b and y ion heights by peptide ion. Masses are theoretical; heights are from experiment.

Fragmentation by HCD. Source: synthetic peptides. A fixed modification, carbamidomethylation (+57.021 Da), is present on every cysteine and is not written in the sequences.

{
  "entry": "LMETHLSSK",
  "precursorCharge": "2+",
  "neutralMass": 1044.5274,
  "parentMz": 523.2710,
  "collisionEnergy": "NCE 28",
  "mass_to_charge": [147.113,234.145,245.132,321.177,374.174,401.209,434.261,466.729,475.222,571.320,612.281,672.367,725.365,801.410,812.397,899.429,932.451],
  "i": [70,50,250,100,50,110,90,390,10,110,50,270,50,999,30,30,360],
  "label": ["y1","y2","b2","y3","b3","y7++","y4","y8++","b4","y5","b5","y6","b6","y7","b7","b8","y8"]
}

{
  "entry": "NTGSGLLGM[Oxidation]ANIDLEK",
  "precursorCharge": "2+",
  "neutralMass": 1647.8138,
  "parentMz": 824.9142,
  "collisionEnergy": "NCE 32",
  "mass_to_charge": [147.113,216.098,389.239,504.266,530.257,560.289,617.350,643.341,731.393,802.430,949.466,1006.487,1119.571,1232.656,1289.677,1433.730],
  "i": [211,423,58,211,58,58,58,38,58,288,77,999,672,58,192,58],
  "label": ["y1","b2","y3","y4","b6","y10++","y5","b7","y6","y7","y8","y9","y10","y11","y12","y14"]
}

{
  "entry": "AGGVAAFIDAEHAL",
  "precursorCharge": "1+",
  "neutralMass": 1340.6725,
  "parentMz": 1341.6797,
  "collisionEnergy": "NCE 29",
  "mass_to_charge": [340.198,356.193,427.230,469.241,540.278,574.298,655.305,687.382,768.389,802.409,873.446,915.457,986.494,1002.489,1057.531,1139.548,1210.585,1213.621,1270.643],
  "i": [390,110,140,80,300,260,440,110,220,130,140,190,170,270,120,819,999,90,50],
  "label": ["y3","b5","b6","y4","y5","b7","y6","b8","y7","b9","b10","y8","y9","b11","y10","b12","b13","y12","y13"]
}

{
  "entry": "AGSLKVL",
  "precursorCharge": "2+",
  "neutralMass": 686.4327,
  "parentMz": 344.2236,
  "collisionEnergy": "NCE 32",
  "mass_to_charge": [129.066,132.102,216.098,231.170,280.194,329.182,359.265,472.349,556.345,559.381,616.403],
  "i": [999,719,210,160,70,60,849,150,170,80,150],
  "label": ["b2","y1","b3","y2","y5++","b4","y3","y4","b6","y5","y6"]
}

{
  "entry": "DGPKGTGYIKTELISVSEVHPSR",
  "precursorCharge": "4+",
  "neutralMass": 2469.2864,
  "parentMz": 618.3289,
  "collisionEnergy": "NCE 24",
  "mass_to_charge": [175.119,248.635,359.204,406.206,496.263,499.257,555.799,595.331,612.341,624.317,680.859,704.704,724.374,727.386,737.401,780.917,791.433,811.406,889.441,997.506],
  "i": [200,200,999,200,599,400,400,400,599,200,400,200,200,599,200,200,400,400,400,400],
  "label": ["y1","y4++","y3","y7++","y4","y9++","y10++","y5","y11++","b12++","b13++","b20+++","y6","y13++","b14++","b15++","y14++","y7","b9","y9"]
}

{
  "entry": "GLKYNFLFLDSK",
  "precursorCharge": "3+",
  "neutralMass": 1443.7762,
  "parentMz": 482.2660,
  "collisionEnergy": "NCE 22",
  "mass_to_charge": [171.113,234.145,305.166,349.172,361.708,362.195,418.737,462.256,576.314,609.324,637.843,722.408,723.382,836.466,983.535],
  "i": [10,110,90,70,30,80,40,190,110,999,60,170,579,90,10],
  "label": ["b2","y2","y5++","y3","y6++","b6++","b7++","y4","b5","y5","y10++","y6","b6","b7","b8"]
}

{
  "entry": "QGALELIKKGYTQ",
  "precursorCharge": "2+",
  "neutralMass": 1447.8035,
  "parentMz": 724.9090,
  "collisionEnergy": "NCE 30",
  "mass_to_charge": [147.076,186.087,248.124,257.124,370.208,411.187,475.787,499.251,540.308,596.304,596.850,612.335,632.369,651.874,660.880,724.399,725.419,837.483,950.567,1079.609,1192.694,1263.731],
  "i": [290,110,160,250,50,20,10,40,30,160,50,30,60,50,70,230,999,160,140,120,70,10],
  "label": ["y1","b2","y2","b3","b4","y3","y8++","b5","y9++","y5","y10++","b6","y11++","b12++","y12++","y6","b7","y7","y8","y9","y10","y11"]
}

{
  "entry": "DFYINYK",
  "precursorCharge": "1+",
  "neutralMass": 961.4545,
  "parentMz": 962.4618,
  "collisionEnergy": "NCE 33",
  "mass_to_charge": [147.113,263.103,310.176,424.219,426.166,537.303,539.250,653.293,700.366,816.356,847.435],
  "i": [140,849,380,709,999,240,180,50,110,70,50],
  "label": ["y1","b2","y2","y3","b3","y4","b4","b5","y5","b6","y6"]
}

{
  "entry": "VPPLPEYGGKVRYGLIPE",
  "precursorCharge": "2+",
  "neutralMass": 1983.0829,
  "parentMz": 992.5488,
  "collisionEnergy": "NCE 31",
  "mass_to_charge": [148.060,197.128,245.113,294.181,358.197,407.265,504.318,676.372,740.893,789.420,796.424,813.954,845.962,847.467,870.496,894.488,946.536,1074.631,1131.652,1188.674,1351.737,1480.779,1577.832,1690.916,1739.984,1787.969],
  "i": [20,370,809,250,60,180,20,40,20,939,20,40,70,50,140,999,50,20,40,160,120,50,519,50,20,110],
  "label": ["y1","b2","y2","b3","y3","b4","b5","y12++","y13++","y14++","b7","b15++","y15++","y7","b16++","y16++","y8","y9","y10","y11","y12","y13","y14","y15","b16","y16"]
}

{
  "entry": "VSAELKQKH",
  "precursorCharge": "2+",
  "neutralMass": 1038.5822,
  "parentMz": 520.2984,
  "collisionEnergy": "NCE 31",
  "mass_to_charge": [156.077,187.108,284.172,327.208,387.187,391.730,412.230,427.248,470.764,500.271,540.325,628.366,653.409,756.425,782.452,853.489,884.520,940.521],
  "i": [999,140,40,30,110,50,50,270,589,80,130,60,150,140,120,170,290,100],
  "label": ["y1","b2","y2","y5++","b4","y6++","y3","y7++","y8++","b5","y4","b6","y5","b7","y6","y7","b8","y8"]
}

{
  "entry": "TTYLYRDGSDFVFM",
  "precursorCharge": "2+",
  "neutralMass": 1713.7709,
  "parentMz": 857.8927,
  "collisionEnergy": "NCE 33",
  "mass_to_charge": [150.058,203.103,297.127,366.166,479.250,537.240,586.765,642.313,660.299,798.414,802.344,807.369,913.441,1057.495,1073.472,1172.522,1236.535,1319.590,1349.620,1418.659,1512.683,1565.727],
  "i": [260,140,979,100,50,30,130,30,30,60,20,80,40,40,40,999,110,659,60,500,60,20],
  "label": ["y1","b2","y2","b3","b4","y9++","b10++","b5","b11++","b6","y7","y13++","b7","b9","y9","b10","y10","b11","y11","b12","y12","b13"]
}

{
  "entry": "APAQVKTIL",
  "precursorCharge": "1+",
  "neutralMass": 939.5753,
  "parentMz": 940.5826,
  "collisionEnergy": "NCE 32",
  "mass_to_charge": [169.097,240.134,368.193,467.261,474.329,573.397,595.356,696.404,809.488],
  "i": [160,140,999,979,380,150,430,609,400],
  "label": ["b2","b3","b4","b5","y4","y5","b6","b7","b8"]
}